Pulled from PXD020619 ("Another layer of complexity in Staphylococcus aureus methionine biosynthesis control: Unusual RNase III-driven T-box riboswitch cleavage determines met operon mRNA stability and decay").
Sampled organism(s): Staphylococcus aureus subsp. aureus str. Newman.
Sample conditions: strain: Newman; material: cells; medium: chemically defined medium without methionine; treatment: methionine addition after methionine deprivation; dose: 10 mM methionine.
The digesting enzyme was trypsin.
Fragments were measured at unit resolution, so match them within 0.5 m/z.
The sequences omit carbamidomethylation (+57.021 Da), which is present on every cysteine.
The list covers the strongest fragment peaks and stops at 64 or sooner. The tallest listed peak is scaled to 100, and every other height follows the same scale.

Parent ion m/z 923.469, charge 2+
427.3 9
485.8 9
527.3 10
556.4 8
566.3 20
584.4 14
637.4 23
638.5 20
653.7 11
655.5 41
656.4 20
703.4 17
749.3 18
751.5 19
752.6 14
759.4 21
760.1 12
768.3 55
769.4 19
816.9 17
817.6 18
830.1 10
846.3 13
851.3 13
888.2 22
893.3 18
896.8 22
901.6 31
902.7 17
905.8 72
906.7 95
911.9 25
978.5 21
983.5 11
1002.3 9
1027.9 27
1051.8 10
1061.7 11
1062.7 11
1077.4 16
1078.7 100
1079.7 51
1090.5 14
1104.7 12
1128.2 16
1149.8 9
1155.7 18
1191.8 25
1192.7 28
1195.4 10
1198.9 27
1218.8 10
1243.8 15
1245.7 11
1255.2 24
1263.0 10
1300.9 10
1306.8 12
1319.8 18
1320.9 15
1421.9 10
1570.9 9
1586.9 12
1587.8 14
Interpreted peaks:
527.3: b5
556.4: a6
566.3: b6-H2O
584.4: b6
637.4: b7-H2O
655.5: b7
656.4: b7 M+1
703.4: y6
751.5: b8-NH3
768.3: b8 or y14^2
817.6: y7
1061.7: y9-NH3
1078.7: y9
1079.7: y9 M+1
1191.8: y10
1263.0: y11
1319.8: y12
1320.9: y12 M+1
1586.9: b15
1587.8: b15 M+1
Call: [Delta:H(2)C(2)]-DAVNTGAIFNNTNEVLK
P(correct): 35%
Neutral mass: 1844.923 Da